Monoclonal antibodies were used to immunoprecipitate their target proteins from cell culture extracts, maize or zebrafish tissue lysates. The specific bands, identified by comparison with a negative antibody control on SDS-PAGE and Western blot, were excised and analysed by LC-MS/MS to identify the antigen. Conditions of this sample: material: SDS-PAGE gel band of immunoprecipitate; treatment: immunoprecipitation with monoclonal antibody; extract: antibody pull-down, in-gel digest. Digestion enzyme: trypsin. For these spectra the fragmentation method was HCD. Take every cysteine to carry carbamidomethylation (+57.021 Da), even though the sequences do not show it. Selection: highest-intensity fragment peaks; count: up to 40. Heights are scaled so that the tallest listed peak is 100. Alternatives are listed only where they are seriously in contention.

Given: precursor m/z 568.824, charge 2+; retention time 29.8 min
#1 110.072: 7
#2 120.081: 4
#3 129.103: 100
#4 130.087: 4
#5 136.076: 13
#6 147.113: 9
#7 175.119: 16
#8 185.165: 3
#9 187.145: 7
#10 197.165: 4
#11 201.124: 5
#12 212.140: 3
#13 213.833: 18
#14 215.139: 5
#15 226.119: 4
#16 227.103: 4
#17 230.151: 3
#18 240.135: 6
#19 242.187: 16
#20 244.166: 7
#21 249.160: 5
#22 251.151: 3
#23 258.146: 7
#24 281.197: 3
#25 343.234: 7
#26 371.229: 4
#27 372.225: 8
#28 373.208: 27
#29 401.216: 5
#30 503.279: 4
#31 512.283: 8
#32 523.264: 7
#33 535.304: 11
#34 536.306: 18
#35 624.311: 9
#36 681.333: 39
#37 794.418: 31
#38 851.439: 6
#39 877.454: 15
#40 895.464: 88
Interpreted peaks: 175.12 = y1, 523.26 = y5, 624.31 = y6, 681.33 = y7, 794.42 = y8, 895.46 = y9, 512.28 = y10++, 242.19 = b2, 343.23 = b3, 877.45 = y9-H2O, 503.28 = y10-H2O++, 187.15 = internal TL-CO, 212.14 = internal KT-H2O, 215.14 = internal TL, 230.15 = internal KT, 373.21 = internal TLGT, 120.08 = imm F
Leading candidate: IKTLGTGSFGR
How sure: about even, 50%
Other candidates: LKTLGTGSFGR, about even, 50%
Observed mass: 1135.633 Da